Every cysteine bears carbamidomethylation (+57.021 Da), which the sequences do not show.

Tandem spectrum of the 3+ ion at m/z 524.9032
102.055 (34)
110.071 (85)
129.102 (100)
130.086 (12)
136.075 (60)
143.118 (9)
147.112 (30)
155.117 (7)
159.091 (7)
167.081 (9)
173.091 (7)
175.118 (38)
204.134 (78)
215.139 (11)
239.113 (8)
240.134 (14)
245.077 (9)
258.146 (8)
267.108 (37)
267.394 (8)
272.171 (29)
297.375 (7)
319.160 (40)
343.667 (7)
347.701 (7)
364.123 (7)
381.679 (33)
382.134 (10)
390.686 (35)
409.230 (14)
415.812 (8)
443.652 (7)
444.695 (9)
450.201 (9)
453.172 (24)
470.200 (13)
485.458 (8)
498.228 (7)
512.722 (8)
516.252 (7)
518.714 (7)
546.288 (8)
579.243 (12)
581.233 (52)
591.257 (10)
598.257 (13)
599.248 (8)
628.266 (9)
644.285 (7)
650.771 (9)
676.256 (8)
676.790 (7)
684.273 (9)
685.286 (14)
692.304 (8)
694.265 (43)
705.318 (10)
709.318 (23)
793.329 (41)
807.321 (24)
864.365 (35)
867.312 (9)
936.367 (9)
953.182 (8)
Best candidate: HEDAQKAVDEMN(deam)GK
P(correct): 0.99
Also possible: nothing close
Molecular formula: C63H101N19O26S
Error: -0.5 ppm
Share of listed intensity explained: 63%
Bonds covered: 12 of 13
Precursor neutral mass: 1571.688 Da
Peak annotations: 102.055 = imm E; 110.071 = imm H; 129.102 = y_1-H2O+; 130.086 = y_1-NH3+; 147.112 = y_1+; 204.134 = y_2+; 239.113 = a_2+; 245.077 = int. ED; 267.108 = b_2+; 319.160 = y_3+; 364.123 = b_3-H2O+; 381.679 = b_7-H2O++; 382.134 = b_3+; 390.686 = b_7++; 450.201 = y_4+; 453.172 = b_4+; 579.243 = y_5+; 581.233 = b_5+; 676.256 = y_6-H2O+; 685.286 = b_12++; 692.304 = b_6-NH3+; 694.265 = y_6+; 709.318 = b_6+; 793.329 = y_7+; 864.365 = y_8+

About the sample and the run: This one is from Homo sapiens. The proteins had been digested by trypsin. Fragmented by HCD.